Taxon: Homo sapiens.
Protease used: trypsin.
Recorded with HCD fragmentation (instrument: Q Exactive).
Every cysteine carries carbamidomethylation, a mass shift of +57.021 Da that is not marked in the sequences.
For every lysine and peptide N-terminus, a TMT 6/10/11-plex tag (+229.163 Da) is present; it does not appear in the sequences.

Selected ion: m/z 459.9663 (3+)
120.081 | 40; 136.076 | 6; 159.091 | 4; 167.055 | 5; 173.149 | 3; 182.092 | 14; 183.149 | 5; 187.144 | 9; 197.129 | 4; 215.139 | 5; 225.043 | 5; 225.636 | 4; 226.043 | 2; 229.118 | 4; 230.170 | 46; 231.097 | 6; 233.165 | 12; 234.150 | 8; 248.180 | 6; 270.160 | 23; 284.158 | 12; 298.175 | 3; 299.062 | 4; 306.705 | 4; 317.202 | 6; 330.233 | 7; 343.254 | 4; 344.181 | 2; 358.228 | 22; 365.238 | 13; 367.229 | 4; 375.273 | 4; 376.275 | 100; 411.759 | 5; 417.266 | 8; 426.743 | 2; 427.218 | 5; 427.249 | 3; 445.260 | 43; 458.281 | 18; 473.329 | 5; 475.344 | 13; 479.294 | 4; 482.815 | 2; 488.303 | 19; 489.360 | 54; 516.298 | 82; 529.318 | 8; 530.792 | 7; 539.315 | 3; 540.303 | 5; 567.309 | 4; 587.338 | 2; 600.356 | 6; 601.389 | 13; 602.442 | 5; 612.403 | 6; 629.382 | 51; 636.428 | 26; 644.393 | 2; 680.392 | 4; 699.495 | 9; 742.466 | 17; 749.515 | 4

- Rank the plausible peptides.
  SQALLFIK
Assignment confidence: almost certain, 99%

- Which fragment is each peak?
  376.28: y1 | 516.30: b3 | 489.36: y2 | 629.38: b4 | 230.17: intact tag | 445.26: b2 | 120.08: F immonium | 636.43: y3 | 488.30: a3 | 742.47: b5 | 601.39: a4 | 417.27: a2 | 317.20: b1 | 749.52: y4 | 427.25: b2-H2O